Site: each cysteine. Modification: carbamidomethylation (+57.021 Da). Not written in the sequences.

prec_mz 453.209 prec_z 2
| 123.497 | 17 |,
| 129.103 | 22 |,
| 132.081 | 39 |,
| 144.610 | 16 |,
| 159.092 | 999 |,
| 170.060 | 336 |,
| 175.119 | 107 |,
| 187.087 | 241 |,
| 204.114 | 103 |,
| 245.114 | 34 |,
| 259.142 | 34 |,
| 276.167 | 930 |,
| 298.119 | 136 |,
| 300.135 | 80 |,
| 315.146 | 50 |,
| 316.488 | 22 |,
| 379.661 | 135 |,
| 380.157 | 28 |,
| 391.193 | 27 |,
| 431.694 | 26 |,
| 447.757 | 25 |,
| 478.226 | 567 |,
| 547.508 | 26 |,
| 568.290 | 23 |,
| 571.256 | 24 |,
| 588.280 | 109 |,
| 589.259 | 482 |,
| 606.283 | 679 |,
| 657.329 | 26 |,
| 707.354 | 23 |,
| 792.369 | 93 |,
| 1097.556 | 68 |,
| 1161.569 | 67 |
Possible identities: {"[+42.0106]-AWQSDTR": "confident"}
Formula: C38H56N12O14 | Backbone bonds with an ion: 6 of 6 | Protein match: HECT-type E3 ubiquitin transferase (LOC113502173, A0A7E5WFE4) | Position in protein: 2-8 | Organism: Trichoplusia ni | Neutral mass: 904.403 Da
Ion assignments:
- 175.12: y1
- 276.17: y2
- 391.19: y3
- 478.23: y4
- 606.28: y5
- 792.37: y6
- 300.14: b2
- 259.14: y2-NH3
- 588.28: y5-H2O
- 589.26: y5-NH3
- 315.15: WQ internal
- 159.09: immonium W

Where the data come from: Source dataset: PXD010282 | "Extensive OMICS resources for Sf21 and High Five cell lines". The study's record names Spodoptera frugiperda and Trichoplusia ni. Experimental condition: strain: High Five; material: cells; extract: tryptic peptides, high pH reversed-phase prefractionated; method: MaxQuant Andromeda peak list, HCD FTMS. For digestion, trypsin was used. The software merged each recognised isotope cluster into one peak at charge 1.